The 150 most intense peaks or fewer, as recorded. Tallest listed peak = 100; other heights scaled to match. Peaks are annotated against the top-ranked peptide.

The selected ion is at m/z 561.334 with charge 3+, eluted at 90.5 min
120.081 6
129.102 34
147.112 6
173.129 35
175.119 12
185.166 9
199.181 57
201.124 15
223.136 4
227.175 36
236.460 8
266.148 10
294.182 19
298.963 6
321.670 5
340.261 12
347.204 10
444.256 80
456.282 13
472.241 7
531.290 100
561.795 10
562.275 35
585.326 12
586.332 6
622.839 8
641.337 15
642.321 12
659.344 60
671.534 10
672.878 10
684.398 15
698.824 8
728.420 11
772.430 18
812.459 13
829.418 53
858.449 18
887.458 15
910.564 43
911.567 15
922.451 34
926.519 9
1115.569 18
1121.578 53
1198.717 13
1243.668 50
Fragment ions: y1 at 175.119, y3 at 347.204, y4 at 444.256, y5 at 531.290, y5++ at 266.148, y6 at 659.344, y7 at 772.430, y8 at 887.458, y10 at 1115.569, y11 at 1243.668, b2 at 227.175, b3 at 340.261, b8 at 910.564, y6-H2O at 641.337, y6-NH3 at 642.321, a2 at 199.181, IVKD internal at 456.282, KDID internal at 472.241, b8 isotope at 911.567
Leading candidate: LLIVKDIDIQSPTAR
ID confidence: secure
PTMs: none | Elemental formula: C75H132N20O23 | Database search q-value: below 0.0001

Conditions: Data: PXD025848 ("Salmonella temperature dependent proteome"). Sample: Salmonella enterica subsp. enterica serovar Typhimurium str. 14028S. The sample: strain: 14028s (NCTC 12023); genotype: wild type; material: whole cell lysate; treatment: growth temperature 20 °C; medium: LB medium. Peptides were generated by digestion with trypsin. These spectra were measured on Q Exactive.